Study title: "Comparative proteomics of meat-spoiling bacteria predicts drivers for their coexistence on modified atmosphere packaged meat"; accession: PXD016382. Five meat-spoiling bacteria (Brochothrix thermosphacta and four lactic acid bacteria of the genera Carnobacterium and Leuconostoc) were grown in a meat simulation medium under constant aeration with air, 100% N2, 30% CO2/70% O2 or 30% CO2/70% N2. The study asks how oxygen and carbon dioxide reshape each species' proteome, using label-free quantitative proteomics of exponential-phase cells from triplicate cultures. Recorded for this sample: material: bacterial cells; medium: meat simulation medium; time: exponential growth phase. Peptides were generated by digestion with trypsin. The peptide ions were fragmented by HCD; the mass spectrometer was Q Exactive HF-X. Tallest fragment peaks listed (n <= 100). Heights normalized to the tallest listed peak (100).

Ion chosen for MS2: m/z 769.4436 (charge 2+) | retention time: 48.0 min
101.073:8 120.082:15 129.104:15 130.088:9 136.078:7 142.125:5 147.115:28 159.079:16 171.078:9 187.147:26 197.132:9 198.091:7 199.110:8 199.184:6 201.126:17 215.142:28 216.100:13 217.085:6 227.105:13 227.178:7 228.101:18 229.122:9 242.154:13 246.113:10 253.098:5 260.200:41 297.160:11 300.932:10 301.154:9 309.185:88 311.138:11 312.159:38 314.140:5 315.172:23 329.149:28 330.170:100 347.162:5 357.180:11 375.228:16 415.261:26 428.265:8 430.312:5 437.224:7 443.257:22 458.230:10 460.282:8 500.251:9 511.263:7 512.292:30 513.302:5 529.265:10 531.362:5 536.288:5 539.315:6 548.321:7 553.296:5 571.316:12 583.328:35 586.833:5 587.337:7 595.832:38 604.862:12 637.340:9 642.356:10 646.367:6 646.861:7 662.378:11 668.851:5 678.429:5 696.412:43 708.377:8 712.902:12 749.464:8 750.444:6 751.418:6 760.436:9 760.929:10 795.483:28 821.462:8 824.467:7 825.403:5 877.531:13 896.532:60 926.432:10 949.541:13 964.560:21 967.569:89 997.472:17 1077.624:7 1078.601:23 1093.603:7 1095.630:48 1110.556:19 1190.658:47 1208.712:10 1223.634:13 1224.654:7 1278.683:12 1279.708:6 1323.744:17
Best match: LTDLQATVLAHDIK, probability 99%
Modifications: none
Elemental formula: C68H116N18O22
Matched intensity: 59%
Bond coverage: 13 of 13
Stretches of unproven order: none
Annotation:
| m/z | ion |
|---|---|
| 101.073 | Imm-Q |
| 129.104 | y1-H2O |
| 130.088 | y1-NH3 |
| 147.115 | y1 |
| 187.147 | a2 |
| 197.132 | b2-H2O |
| 201.126 | int TV |
| 215.142 | b2 |
| 217.085 | int TD |
| 229.122 | int DL |
| 242.154 | int LQ |
| 253.098 | int HD |
| 260.200 | y2 |
| 301.154 | int QAT |
| 312.159 | b3-H2O |
| 330.170 | b3 |
| 357.180 | int DLQ |
| 375.228 | y3 |
| 415.261 | a4 |
| 437.224 | int LAHD |
| 443.257 | b4 |
| 458.230 | int TDLQ |
| 512.292 | y4 |
| 539.315 | y10-H2O^2 |
| 548.321 | y10^2 |
| 571.316 | b5 |
| 583.328 | y5 |
| 604.862 | y11^2 |
| 642.356 | b6 |
| 662.378 | y12^2 |
| 696.412 | y6 |
| 712.902 | y13^2 |
| 760.436 | parent-H2O^2 |
| 760.929 | parent-NH3^2 |
| 795.483 | y7 |
| 824.467 | b8-H2O |
| 896.532 | y8 |
| 967.569 | y9 |
| 1077.624 | y10-H2O |
| 1078.601 | y10-NH3 |
| 1095.630 | y10 |
| 1208.712 | y11 |
| 1278.683 | b12 |
| 1323.744 | y12 |